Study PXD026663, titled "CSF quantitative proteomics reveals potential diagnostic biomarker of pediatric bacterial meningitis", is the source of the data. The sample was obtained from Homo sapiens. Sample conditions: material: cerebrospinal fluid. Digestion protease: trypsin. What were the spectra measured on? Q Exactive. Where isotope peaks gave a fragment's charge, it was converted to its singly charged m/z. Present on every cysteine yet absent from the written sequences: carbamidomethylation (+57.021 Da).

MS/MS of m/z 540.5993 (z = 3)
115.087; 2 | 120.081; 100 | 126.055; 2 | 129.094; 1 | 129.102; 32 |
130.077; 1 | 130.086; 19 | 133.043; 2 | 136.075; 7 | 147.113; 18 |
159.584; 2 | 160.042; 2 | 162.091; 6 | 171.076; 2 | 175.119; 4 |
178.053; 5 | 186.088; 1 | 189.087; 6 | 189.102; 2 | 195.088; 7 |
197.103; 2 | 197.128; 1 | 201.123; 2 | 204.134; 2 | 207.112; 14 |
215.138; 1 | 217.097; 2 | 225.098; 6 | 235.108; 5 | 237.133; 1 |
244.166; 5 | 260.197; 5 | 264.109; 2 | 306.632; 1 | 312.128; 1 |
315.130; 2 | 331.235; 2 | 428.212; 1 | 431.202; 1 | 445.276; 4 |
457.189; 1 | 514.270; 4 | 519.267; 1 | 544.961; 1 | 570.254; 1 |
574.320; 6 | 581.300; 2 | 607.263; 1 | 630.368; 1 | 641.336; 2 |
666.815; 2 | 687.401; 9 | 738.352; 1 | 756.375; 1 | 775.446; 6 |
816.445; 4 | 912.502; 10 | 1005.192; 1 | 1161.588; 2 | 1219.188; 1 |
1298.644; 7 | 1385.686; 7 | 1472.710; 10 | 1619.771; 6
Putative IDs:
1. FSSHGCKELENALK	confident, 99%
Modifications: only the fixed ones; Share of listed intensity explained: 73%; Backbone bonds with an ion: 11 of 13; Observed mass: 1618.776 Da; Order not shown by the fragments: G5-K7
What each peak is:
mz,ion
120.081,imm. F
129.102,y1-H2O
130.086,y1-NH3
133.043,imm. C(cam)
147.113,y1
186.088,int NA
195.088,int HG
197.103,int SH-CO
207.112,a2
217.097,b2-H2O
225.098,int SH
235.108,b2
260.197,y2
312.128,int SSH
315.130,int ENA
331.235,y3
428.212,int LENA
445.276,y4
574.320,y5
581.300,y10 2+
687.401,y6
816.445,y7
1161.588,y10
1298.644,y11
1385.686,y12
1472.710,y13